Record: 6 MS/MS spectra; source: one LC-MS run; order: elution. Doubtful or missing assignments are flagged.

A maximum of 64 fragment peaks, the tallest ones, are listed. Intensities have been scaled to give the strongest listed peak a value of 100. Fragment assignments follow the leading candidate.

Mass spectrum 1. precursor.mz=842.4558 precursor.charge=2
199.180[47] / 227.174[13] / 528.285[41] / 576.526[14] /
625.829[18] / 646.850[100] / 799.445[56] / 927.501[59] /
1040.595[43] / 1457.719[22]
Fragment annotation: y5 (528.29); y8 +SAI (799.45); y9 +Q (927.50); y10 +I (1040.60); y14 (1457.72); b2 +II (227.17); a2 (199.18)
Candidate: IINSSEIQSAIRPAGQ 0.90
Theoretical neutral mass: 1682.8951 Da
Neutral mass: 1682.897 Da

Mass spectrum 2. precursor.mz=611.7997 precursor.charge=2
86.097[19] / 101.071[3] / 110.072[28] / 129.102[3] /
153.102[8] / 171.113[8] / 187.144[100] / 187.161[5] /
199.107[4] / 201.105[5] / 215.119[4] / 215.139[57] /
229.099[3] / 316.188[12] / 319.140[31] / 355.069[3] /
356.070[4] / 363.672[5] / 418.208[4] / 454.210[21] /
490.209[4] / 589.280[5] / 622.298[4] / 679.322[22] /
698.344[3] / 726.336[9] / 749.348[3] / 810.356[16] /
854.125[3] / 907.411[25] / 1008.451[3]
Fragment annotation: y2 +HY (319.14); y3 +V (418.21); y5 +GF (622.30); y6 +G (679.32); y7 +M (810.36); y8 +P (907.41); y8^2+ (454.21); y9 +T (1008.45); b2 +TI (215.14); b3 +T (316.19); a2 (187.14); int TP-CO (171.11); int TP (199.11); int PM-CO (201.11); int PM (229.10); int PMGGF (490.21); int PMGGFV (589.28); imm. L/I (86.10); imm. H (110.07)
Candidate: TITPMGGFVHY 0.99
Theoretical neutral mass: 1221.5852 Da
Neutral mass: 1221.585 Da

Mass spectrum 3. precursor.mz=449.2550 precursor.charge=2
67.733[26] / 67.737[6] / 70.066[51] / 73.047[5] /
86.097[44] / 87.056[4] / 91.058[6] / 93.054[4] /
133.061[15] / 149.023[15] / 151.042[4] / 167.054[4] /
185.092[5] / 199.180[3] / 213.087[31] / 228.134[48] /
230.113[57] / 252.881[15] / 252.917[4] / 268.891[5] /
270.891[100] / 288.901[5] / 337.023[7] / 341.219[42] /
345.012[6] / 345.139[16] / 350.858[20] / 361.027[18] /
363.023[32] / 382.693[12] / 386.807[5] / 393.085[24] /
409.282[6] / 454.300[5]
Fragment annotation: y1 +N (133.06); y2 +P (230.11); y3 +D (345.14); b2 +LN (228.13); b3 +L (341.22); b4 +I (454.30); y2-NH3 (213.09); imm. P (70.07); imm. L/I (86.10); imm. N (87.06)
Candidate: LNLIVDPN 0.99
Theoretical neutral mass: 896.4967 Da
Neutral mass: 896.495 Da

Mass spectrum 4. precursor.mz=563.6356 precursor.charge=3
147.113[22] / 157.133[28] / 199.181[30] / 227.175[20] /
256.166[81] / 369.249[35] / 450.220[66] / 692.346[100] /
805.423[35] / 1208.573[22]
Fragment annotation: y1 +K (147.11); y4 +SSE (450.22); y6 +EI (692.35); y7 +I (805.42); b3 +AAL (256.17); b4 +I (369.25); int LI-CO (199.18); int LI (227.18)
Candidate: AALILADSEIEISSEK 0.90
Theoretical neutral mass: 1687.8880 Da
Neutral mass: 1687.885 Da

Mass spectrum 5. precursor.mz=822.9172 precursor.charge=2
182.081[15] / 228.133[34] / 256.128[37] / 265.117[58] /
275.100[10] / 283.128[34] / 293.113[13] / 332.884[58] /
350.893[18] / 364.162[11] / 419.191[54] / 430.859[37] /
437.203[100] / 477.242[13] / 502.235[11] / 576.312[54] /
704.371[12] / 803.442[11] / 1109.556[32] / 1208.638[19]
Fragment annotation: y1 +Y (182.08); y2 +T (283.13); y4 +PG (437.20); b2 +EY (293.11); b9 (1109.56); b10 +V (1208.64); y4-H2O (419.19); b2-H2O (275.10); b4-H2O (502.24); a2 (265.12); int LN (228.13); int PGT (256.13); int PEH (364.16); int LPEH (477.24); int PEHIV (576.31)
Candidate: EYLNLPEHIVPGTY 0.90
Theoretical neutral mass: 1643.8195 Da
Neutral mass: 1643.820 Da

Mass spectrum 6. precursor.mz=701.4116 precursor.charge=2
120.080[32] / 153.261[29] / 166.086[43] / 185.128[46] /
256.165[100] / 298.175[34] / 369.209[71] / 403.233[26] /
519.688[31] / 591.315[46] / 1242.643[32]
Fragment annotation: y1 +F (166.09); y6 (591.32); b2 +AL (185.13); b3 +A (256.17); int PSL (298.18); imm. F (120.08)
Candidate: ALAIFVPVPSLAGF 0.80
Neutral mass: 1400.809 Da

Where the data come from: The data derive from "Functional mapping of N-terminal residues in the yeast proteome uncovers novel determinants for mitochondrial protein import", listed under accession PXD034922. Sample source (organism): Saccharomyces cerevisiae. The study tests whether N-terminal acetyltransferases NatA, NatB and NatC bind translating ribosomes that make specific sets of proteins, especially mitochondrial precursors for NatC. Protein A-tagged catalytic subunits (Ard1p, Nat3p, Mak3p) were immunoprecipitated by selective translating ribosome affinity purification, with an untagged strain as control. Co-purified proteins were identified by label-free LC-MS/MS in two independent experiments. Sample conditions: strain: BY4741; material: cells; genotype: MAK3-protein A tagged; treatment: bait Mak3p (NatC); extract: IgG affinity purification of translating ribosomes (sel-TRAP). Enzyme used for proteolysis: trypsin. Instrument: Q Exactive, HCD.